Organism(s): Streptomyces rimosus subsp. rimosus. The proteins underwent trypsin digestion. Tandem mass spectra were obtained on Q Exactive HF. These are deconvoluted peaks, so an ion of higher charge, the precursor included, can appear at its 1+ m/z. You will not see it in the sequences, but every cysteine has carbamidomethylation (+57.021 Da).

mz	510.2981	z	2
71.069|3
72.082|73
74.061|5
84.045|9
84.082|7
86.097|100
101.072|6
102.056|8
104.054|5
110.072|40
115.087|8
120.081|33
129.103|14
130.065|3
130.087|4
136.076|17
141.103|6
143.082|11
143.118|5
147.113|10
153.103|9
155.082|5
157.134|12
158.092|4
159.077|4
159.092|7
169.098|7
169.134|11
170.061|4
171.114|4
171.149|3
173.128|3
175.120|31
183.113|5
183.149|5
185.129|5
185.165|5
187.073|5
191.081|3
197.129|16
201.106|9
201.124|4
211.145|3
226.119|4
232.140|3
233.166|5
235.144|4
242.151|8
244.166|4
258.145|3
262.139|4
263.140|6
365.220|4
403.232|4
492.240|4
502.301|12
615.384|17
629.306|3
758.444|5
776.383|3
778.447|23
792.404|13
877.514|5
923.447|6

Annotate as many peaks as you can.
- 175.12: y(1)
- 403.23: y(3)
- 502.30: y(4)
- 615.38: y(5)
- 778.45: y(6)
- 877.51: y(7)
- 143.08: b(2)
- 242.15: b(3)
- 158.09: y(1)-17
- 115.09: a(2)
- 143.12: int(AV-28)
- 171.11: int(AV)
- 235.14: int(VY-28)
- 263.14: int(VY)
- 72.08: imm V
- 86.10: imm L/I
- 136.08: imm Y

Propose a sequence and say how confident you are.
AAVYLVLDR (99%)

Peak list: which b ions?
b2 and b3.

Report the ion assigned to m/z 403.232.
Identity of m/z 403.232: y(3) - the last 3 residues (LDR), charge 1+.